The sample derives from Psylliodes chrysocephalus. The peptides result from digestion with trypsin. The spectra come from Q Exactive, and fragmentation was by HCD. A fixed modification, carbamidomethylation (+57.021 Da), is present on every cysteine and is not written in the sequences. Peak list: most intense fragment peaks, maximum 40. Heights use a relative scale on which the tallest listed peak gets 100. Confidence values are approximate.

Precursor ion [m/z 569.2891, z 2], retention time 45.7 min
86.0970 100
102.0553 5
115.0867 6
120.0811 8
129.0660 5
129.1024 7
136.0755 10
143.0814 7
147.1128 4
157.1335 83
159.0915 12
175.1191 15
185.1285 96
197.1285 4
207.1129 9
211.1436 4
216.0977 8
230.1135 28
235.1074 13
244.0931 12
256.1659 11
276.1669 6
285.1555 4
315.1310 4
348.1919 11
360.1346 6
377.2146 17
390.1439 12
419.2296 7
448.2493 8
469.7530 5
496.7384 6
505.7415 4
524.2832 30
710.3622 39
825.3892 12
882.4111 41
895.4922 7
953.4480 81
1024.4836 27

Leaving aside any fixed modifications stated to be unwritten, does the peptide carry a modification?
No modifications to list.

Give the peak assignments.
ion	m/z
y1+ +R	175.1191
y2+ +T	276.1669
y3+ +T	377.2146
y4+ +F	524.2832
y5+ +W	710.3622
y6+ +D	825.3892
y7+ +G	882.4111
y8+ +A	953.4480
y9+ +A	1024.4836
b2+ +LA	185.1285
b3+ +A	256.1659
a2+	157.1335
int. AA-CO	115.0867
int. AG	129.0660
int. AA	143.0814
int. AGD	244.0931
int. AAGD	315.1310
imm(L/I)	86.0970
imm(F)	120.0811
imm(W)	159.0915

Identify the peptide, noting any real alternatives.
LAAGDWFTTR, probability 99%

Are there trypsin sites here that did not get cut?
There are none.

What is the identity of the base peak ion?
Ion: imm(L/I). m/z: 86.0970. Corresponds to the immonium ion of leucine or isoleucine.

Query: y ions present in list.
y1, y2, y3, y4, y5, y6, y7, y8 and y9.